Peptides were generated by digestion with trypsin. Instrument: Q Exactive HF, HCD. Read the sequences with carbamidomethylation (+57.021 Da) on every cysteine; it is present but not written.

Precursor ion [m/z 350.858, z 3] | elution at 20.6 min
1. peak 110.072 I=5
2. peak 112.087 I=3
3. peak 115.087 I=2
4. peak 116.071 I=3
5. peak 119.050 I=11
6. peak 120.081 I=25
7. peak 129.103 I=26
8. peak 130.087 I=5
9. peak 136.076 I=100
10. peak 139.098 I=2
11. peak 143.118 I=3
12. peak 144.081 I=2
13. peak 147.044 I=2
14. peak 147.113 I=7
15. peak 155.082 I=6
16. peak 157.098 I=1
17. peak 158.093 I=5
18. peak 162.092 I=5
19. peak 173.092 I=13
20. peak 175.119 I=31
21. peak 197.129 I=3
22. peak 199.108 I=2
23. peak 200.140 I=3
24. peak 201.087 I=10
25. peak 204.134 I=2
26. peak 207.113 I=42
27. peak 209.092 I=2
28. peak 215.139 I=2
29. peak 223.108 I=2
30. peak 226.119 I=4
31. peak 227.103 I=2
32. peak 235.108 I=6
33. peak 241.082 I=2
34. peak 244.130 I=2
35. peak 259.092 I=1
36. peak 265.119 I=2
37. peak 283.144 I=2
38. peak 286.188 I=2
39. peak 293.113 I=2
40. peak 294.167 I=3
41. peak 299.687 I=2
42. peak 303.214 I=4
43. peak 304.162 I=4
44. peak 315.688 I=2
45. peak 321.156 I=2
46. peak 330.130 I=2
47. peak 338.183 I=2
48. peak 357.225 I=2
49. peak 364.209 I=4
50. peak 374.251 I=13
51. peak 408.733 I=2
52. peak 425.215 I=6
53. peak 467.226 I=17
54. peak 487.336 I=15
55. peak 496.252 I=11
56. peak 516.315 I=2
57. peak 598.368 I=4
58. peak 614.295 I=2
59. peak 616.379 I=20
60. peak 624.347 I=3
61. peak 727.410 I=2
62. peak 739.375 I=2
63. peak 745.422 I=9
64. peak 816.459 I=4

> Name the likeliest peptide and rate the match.
AYAEELAKR
P(correct): 99%
Next best: n/a

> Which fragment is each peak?
175.119 → y1 +R
303.214 → y2 +K
374.251 → y3 +A
487.336 → y4 +L
616.379 → y5 +E
745.422 → y6 +E
816.459 → y7 +A
408.733 → y7 2+
235.108 → b2 +AY
158.093 → y1-NH3
286.188 → y2-NH3
357.225 → y3-NH3
598.368 → y5-H2O
299.687 → y5-H2O 2+
727.410 → y6-H2O
364.209 → y6-H2O 2+
207.113 → a2
173.092 → internal-AE-CO
200.140 → internal-AK
201.087 → internal-AE
241.082 → internal-EE-H2O
259.092 → internal-EE
330.130 → internal-AEE
112.087 → immonium R-NH3
136.076 → immonium Y

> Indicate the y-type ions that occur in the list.
y1, y2, y3, y4, y5, y6 and y7.

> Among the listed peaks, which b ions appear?
b2.